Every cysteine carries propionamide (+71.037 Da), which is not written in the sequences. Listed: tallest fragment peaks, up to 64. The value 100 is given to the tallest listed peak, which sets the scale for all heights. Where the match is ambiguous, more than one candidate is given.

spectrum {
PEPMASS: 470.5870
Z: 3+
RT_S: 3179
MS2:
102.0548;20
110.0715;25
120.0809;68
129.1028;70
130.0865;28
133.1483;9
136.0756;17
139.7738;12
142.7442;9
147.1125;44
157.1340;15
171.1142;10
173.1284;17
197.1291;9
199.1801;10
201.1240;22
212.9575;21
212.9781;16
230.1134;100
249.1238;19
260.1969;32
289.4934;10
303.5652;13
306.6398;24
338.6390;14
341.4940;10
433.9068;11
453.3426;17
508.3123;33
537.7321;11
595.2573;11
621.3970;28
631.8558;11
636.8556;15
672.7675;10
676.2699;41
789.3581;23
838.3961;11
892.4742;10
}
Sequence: M[+15.9949]NREEILTFIK
Conf.: 99%
Close rivals: none found
Mods: oxidation on M1
Monoisotopic mass: 1408.7384 Da
Mass error: +0.5 ppm
Matched intensity: 47%
Bonds covered: 6 of 10
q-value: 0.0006
Order taken from the database: N2-E5, T8-F9
Ion assignments: Imm-E (102.0548); Imm-F (120.0809); y1-H2O (129.1028); y1-NH3 (130.0865); y1 (147.1125); y2 (260.1969); b5^2 (338.6390); y4 (508.3123); y5 (621.3970); y10^2 (631.8558); b5 (676.2699); b6 (789.3581)

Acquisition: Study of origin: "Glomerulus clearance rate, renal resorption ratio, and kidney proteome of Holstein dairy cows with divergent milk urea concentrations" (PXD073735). Material from Bos taurus was analysed. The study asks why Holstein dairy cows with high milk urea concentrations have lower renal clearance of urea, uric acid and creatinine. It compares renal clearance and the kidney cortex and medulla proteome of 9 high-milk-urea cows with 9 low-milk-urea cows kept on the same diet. Peptides were generated by digestion with trypsin. Acquisition was done on Q Exactive HF.